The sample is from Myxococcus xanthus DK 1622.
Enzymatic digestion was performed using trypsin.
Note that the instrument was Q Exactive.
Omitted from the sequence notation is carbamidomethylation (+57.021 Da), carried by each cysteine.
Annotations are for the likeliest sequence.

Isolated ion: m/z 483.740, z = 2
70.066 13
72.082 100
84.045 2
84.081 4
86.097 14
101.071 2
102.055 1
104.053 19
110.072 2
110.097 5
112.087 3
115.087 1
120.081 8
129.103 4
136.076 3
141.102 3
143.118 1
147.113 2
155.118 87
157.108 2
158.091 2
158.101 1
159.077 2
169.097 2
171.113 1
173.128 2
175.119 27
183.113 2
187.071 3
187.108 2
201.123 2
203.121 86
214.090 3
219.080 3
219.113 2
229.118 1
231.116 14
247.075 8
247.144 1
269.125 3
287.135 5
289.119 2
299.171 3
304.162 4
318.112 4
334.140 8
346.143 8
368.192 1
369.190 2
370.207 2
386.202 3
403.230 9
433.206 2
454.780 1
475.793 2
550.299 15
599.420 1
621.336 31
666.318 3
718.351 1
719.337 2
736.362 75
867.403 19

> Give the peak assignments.
y1: 175.119
y2: 304.162
y3: 403.230
y4: 550.299
y5: 621.336
y6: 736.362
y7: 867.403
b2: 231.116
b3: 346.143
y1-H2O: 157.108
y1-NH3: 158.091
y2-NH3: 287.135
y3-NH3: 386.202
y6-H2O: 718.351
y6-NH3: 719.337
a2: 203.121
DA-CO internal: 159.077
DA internal: 187.071
VE-CO internal: 201.123
MD-CO internal: 219.080
AF internal: 219.113
VE internal: 229.118
MD internal: 247.075
FV internal: 247.144
MDA internal: 318.112
DAF internal: 334.140
DAFV internal: 433.206
imm V: 72.082
imm E-H2O: 84.045
imm E: 102.055
imm M: 104.053
imm R-NH3: 112.087
imm F: 120.081

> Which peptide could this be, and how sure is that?
VMDAFVER
ID confidence: very strong, 99%

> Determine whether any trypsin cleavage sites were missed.
Missed cleavages: none.